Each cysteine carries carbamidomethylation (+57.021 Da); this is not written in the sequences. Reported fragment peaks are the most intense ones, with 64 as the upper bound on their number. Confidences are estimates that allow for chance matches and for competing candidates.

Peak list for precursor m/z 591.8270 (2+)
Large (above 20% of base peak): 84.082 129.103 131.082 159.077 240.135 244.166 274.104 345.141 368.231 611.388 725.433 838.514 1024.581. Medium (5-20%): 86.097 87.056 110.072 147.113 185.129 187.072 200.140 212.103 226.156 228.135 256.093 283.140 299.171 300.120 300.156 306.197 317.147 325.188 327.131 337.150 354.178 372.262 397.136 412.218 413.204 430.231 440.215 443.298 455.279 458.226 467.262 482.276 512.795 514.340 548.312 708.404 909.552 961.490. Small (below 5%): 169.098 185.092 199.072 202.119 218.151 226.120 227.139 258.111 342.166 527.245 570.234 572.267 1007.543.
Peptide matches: {"SADALNPAAKPK": "99%"}
Modifications: none
Theoretical neutral mass: 1181.6404 Da
Intensity explained: 90%
Bond coverage: 11 of 11
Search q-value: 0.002
From protein: Holocytochrome c-type synthase (FUG_LOCUS768, A0A2H3FLP2)
Residues: 36-47
Order not shown by the fragments: none
Labelled peaks:
84.082: imm. K-NH3
86.097: imm. L/I
87.056: imm. N
129.103: y1-H2O
131.082: a2
147.113: y1
159.077: b2
169.098: int. PA
185.129: int. AL
187.072: int. AD
200.140: int. AK
212.103: int. NP
226.156: y2-H2O
227.139: y2-NH3
228.135: int. LN
240.135: int. PAA
244.166: y2
256.093: b3-H2O
258.111: int. ADA
274.104: b3
283.140: int. NPA
299.171: int. ALN
300.156: int. DAL
306.197: y6++
317.147: a4
325.188: int. LNP
327.131: b4-H2O
345.141: b4
354.178: int. NPAA
368.231: int. PAAK
372.262: y3
430.231: a5
440.215: b5-H2O
443.298: y4
455.279: y9++
458.226: b5
512.795: y10++
514.340: y5
548.312: y11++
572.267: b6
611.388: y6
708.404: y7-NH3
725.433: y7
838.514: y8
909.552: y9
1024.581: y10

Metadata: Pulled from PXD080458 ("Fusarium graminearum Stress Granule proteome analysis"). Material from Fusarium graminearum was analysed. Sample conditions: extract: stress granule-enriched fraction. Proteins were digested with trypsin. The peptides were measured on Q Exactive.